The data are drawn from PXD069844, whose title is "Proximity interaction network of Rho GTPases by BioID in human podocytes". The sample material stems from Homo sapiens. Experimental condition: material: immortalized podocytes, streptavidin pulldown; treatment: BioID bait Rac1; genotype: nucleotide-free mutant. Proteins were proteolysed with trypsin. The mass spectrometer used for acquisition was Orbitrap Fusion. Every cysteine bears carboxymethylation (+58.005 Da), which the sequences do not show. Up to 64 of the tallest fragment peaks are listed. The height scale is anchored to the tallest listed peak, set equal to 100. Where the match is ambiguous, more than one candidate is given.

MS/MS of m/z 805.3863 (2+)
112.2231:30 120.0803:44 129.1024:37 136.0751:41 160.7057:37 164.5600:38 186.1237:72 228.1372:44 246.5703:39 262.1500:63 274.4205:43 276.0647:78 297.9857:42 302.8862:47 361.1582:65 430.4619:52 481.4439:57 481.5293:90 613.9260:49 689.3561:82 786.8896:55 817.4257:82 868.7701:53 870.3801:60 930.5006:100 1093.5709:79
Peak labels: 262.1500 [y2 +SR], 689.3561 [y6], 817.4257 [y7 +Q], 930.5006 [y8 +L], 1093.5709 [y9 +Y], 276.0647 [b3 +CGG], 136.0751 [immonium Y]
Peptide candidates:
1. CGGIQYLQNAIESR [0.90]
Error: +0.9 ppm
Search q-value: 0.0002
From protein: Unconventional myosin-VI (MYO6, Q9UM54)
Protein positions: 1265-1278
Order not shown by the fragments: C1-G3, I4-Q5, N9-E12, S13-R14